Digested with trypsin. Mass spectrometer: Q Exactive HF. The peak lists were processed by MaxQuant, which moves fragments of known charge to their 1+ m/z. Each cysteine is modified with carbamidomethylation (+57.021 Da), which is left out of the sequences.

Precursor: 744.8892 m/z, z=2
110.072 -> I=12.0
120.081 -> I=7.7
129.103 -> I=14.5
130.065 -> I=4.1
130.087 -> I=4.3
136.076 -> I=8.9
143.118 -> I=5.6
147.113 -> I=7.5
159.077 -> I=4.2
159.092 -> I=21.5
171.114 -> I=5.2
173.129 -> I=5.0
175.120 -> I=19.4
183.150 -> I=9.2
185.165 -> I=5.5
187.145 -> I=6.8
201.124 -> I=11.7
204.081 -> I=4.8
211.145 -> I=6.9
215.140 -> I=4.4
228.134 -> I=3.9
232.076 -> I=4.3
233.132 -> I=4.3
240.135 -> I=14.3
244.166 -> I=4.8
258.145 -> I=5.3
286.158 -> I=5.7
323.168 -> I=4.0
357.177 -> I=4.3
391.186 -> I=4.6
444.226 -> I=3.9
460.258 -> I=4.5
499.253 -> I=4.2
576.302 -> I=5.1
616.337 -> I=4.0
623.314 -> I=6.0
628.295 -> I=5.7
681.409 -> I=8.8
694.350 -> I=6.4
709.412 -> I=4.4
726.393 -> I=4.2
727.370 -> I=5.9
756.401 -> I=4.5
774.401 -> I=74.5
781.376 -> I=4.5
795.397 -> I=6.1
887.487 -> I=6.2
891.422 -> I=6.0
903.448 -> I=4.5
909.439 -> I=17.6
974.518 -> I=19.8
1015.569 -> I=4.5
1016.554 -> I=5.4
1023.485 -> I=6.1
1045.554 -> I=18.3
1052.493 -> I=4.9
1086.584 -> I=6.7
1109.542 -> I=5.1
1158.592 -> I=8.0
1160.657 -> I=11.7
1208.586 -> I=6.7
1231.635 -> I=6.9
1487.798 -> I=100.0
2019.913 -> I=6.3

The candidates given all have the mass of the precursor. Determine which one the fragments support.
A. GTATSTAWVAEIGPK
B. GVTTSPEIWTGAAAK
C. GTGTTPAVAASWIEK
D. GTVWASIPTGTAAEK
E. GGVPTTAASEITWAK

GTVWASIPTGTAAEK, option D. The b and y ions that match come to 3 for A, 3 for B, 4 for C, 10 for D and 1 for E.

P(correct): 0.99
Annotation: y1 (147.11), y6 (576.30), y8 (774.40), y9 (887.49), y10 (974.52), y11 (1045.55), y12 (1231.64), b2 (159.08), b3 (258.15), b4 (444.23), y1-H2O (129.10), y1-NH3 (130.09), b3-H2O (240.14), internal PTGT (357.18), internal PTGTAA (499.25), imm. W (159.09)